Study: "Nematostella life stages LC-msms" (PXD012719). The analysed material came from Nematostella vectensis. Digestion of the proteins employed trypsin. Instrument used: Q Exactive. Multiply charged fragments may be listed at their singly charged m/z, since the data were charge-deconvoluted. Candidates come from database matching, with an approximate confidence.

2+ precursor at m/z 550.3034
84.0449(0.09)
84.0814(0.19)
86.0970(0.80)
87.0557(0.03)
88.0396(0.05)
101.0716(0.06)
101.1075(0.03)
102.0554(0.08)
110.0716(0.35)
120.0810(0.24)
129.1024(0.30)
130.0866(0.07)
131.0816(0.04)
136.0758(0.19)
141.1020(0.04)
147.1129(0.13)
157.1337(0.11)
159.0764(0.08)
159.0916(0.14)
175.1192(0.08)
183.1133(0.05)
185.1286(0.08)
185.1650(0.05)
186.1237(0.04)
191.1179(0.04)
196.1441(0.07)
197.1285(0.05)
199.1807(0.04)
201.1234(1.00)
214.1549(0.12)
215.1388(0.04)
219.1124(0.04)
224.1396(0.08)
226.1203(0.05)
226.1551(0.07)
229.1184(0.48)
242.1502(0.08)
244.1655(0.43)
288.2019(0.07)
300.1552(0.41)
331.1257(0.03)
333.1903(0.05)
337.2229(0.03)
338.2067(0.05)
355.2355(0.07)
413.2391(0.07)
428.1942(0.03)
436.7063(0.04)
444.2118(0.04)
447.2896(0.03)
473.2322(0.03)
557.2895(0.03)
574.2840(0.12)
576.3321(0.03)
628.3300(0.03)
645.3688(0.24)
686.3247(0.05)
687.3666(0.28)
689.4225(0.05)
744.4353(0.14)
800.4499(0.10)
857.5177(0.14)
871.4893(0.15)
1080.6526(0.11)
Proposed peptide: DIAILTNDPK
Probability: 99%
Competing matches: none in contention
PTMs: none | Share of listed intensity explained: 61% | Cleavages seen: 7 of 9 | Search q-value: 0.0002 | Observed mass: 1098.592 Da | Order not shown by the fragments: D1-I2, N7-D8
Labelled peaks: 147.1129 [y_1 +K], 244.1655 [y_2 +P], 473.2322 [y_4 +ND], 574.2840 [y_5 +T], 687.3666 [y_6 +L], 800.4499 [y_7 +I], 871.4893 [y_8 +A], 229.1184 [b_2 +DI], 300.1552 [b_3 +A], 413.2391 [b_4 +I], 129.1024 [y_1-18], 130.0866 [y_1-17], 226.1551 [y_2-18], 88.0396 [a_1], 201.1234 [a_2], 157.1337 [int. IA-28], 185.1286 [int. IA], 197.1285 [int. LT-18], 215.1388 [int. LT], 331.1257 [int. TND], 444.2118 [int. LTND], 84.0814 [imm(K-17)], 86.0970 [imm(L/I)], 87.0557 [imm(N)], 101.1075 [imm(K)]